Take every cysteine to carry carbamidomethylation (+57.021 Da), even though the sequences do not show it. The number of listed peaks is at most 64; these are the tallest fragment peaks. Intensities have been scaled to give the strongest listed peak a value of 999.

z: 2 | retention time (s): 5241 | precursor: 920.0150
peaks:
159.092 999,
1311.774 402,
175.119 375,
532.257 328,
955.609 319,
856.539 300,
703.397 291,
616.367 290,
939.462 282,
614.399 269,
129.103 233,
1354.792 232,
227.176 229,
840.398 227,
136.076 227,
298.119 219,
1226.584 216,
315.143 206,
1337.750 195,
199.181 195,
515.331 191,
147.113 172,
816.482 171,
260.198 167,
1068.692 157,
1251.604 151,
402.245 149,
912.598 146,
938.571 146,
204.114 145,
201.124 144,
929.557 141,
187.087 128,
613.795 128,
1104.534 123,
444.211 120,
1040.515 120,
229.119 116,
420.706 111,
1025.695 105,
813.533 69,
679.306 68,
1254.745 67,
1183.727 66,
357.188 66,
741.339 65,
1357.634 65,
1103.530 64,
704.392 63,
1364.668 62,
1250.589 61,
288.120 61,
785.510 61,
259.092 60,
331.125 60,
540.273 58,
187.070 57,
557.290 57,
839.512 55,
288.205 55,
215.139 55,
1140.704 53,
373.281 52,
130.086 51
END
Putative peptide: GLWQGNDIVAK[Carbamyl]VLNLR - probable, 90%
Chemical formula: C82H135N25O23 | Theoretical neutral mass: 1838.0163 Da | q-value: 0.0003 | From protein: Protein kinase domain-containing protein (DPMN_108067, A0A9D4K8C6) | Position in protein: 209-224 | Neutral mass: 1838.015 Da | Stretches of unproven order: G1-W3, G5-N6
Annotation: 159.09 imm. W, 175.12 y1, 288.21 y2, 357.19 b3, 402.25 y3, 515.33 y4, 614.40 y5, 785.51 y6, 839.51 y7-NH3, 856.54 y7, 938.57 y8-NH3, 955.61 y8, 1068.69 y9, 1183.73 y10, 1337.75 y12-NH3, 1354.79 y12

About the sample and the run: The sample was obtained from Dreissena polymorpha. The protease here was trypsin. For these measurements the instrument was Q Exactive.